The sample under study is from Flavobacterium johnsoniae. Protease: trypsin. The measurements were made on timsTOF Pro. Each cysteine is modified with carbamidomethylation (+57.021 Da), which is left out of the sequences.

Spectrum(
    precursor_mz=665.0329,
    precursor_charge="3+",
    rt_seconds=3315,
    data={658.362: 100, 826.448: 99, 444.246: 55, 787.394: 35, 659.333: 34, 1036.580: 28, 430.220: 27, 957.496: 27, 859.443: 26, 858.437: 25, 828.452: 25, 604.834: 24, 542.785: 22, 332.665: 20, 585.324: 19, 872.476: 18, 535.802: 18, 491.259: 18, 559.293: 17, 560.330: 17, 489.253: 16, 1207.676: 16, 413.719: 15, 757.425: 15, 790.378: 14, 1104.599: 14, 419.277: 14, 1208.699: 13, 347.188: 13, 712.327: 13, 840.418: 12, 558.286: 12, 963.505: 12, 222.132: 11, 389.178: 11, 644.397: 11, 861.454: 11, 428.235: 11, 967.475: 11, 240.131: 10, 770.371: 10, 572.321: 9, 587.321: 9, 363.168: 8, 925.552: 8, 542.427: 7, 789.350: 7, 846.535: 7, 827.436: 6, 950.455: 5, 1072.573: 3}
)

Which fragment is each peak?
y3+ (347.188) | y4+ (444.246) | y6+ (659.333) | y7+ (787.394) | y8+ (858.437) | y9+ (957.496) | y10++ (535.802) | b6+ (587.321) | b7+ (658.362) | b9+ (826.448) | b11+ (1036.580) | y7-NH3+ (770.371) | y8-H2O+ (840.418) | y8+ isotope (859.443)

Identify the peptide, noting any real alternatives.
1) VPAGYVAPAPIVAQSQPAEK, probability 99%

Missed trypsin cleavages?
None present.

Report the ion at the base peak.
m/z 658.362: b7+, the first 7 residues (VPAGYVA), charge 1+.